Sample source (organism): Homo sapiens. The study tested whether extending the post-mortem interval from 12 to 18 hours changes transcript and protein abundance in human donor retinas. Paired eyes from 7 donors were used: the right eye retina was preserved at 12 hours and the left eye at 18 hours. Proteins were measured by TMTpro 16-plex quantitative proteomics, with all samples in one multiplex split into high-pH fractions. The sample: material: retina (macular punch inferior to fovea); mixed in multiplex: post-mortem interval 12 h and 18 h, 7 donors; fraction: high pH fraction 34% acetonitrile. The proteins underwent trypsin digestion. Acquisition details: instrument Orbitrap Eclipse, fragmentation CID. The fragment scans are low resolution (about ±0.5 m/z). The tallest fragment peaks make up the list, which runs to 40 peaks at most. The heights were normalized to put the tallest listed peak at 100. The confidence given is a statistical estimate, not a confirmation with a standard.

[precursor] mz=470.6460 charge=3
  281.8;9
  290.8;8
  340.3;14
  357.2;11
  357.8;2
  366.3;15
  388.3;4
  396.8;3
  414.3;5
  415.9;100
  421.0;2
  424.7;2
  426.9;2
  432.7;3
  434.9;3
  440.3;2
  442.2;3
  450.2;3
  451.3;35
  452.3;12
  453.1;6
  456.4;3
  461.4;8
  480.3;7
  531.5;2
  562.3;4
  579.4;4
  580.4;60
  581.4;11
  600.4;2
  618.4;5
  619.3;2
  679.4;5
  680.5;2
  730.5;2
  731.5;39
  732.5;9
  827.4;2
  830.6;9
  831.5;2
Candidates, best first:
* [TMTpro]-LLSLVEK[TMTpro], 0.99
Formula: C53[13C]14H118N10[15N]4O17
Share of listed intensity explained: 85%
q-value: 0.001
Source protein: Ryanodine receptor 2 (RYR2, Q92736)
Position in protein: 2029-2035
Explained peaks:
290.8	y2^2
340.3	y3^2
357.2	b4-H2O^2
366.3	b4^2
396.8	y4^2
415.9	b5^2
440.3	y5^2
451.3	y1
452.3	y1 iso1
480.3	b6^2
531.5	b2
562.3	y2-H2O
580.4	y2
581.4	y2 iso1
600.4	b3-H2O
618.4	b3
619.3	b3 iso1
679.4	y3
680.5	y3 iso1
731.5	b4
732.5	b4 iso1
830.6	b5
831.5	b5 iso1